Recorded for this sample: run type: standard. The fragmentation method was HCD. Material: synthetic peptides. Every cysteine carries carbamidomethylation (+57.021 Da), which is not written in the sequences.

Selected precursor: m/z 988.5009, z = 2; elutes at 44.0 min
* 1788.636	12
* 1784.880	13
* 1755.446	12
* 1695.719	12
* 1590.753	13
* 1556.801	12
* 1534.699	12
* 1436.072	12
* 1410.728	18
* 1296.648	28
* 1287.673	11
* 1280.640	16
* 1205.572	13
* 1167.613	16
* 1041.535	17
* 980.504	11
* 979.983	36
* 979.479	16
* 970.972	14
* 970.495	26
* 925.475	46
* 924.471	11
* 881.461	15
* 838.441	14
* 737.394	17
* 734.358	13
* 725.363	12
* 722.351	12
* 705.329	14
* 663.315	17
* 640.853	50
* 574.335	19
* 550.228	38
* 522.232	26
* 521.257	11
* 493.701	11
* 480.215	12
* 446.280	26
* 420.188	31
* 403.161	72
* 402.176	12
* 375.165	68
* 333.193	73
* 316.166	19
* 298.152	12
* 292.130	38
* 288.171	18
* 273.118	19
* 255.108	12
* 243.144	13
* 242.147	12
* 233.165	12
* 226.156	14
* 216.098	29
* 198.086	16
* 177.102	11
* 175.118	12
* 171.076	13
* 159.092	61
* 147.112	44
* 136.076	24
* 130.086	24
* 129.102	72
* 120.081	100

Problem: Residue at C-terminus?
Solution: Lysine [K].

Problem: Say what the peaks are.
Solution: 120.08 imm F | 129.10 y1-H2O | 130.09 y1-NH3 | 136.08 imm Y | 147.11 y1 | 159.09 imm W | 198.09 b2-H2O | 216.10 b2 | 242.15 internal-QL | 243.14 internal-NK | 255.11 b3-H2O | 273.12 b3 | 292.13 internal-YQ | 316.17 y2-NH3 | 333.19 y2 | 402.18 b4-H2O | 403.16 b4-NH3 | 420.19 b4 | 446.28 y3 | 550.23 b5-NH3 | 574.34 y4 | 663.32 b6-NH3 | 737.39 y5 | 838.44 y6 | 924.47 y15^2+ | 925.48 y7 | 979.48 precursor-H2O^2+ | 979.98 precursor-NH3^2+ | 1167.61 y9 | 1296.65 y10 | 1556.80 y12

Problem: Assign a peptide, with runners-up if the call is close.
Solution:
1) QSGFFLENKSTYQLWK, 99%

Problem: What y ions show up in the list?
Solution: y1, y2, y3, y4, y5, y6, y7, y9, y10, y12 and y15.

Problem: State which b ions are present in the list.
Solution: b2, b3 and b4.

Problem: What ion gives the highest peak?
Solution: At m/z 120.081 the ion is imm F, which denotes the immonium ion of phenylalanine.